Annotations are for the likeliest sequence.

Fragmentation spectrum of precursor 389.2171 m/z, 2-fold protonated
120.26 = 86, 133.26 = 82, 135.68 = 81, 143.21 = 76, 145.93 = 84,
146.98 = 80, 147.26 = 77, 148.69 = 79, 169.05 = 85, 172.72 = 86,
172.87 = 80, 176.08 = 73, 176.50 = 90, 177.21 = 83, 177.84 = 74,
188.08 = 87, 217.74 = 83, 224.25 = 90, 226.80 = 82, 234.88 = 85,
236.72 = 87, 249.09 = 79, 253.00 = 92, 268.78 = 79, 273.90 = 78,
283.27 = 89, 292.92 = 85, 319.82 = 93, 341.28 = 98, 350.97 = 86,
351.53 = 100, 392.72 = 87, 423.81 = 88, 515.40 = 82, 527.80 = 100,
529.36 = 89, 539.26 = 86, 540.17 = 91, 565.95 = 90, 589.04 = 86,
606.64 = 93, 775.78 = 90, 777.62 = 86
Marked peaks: no assignments
Potential peptides: unidentified

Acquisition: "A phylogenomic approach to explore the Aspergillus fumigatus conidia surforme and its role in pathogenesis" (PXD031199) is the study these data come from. Experimental condition: material: conidial surface peptides (trypsin shaving); medium: potato dextrose agar. The proteins had been digested by trypsin. Recorded on Q Exactive HF.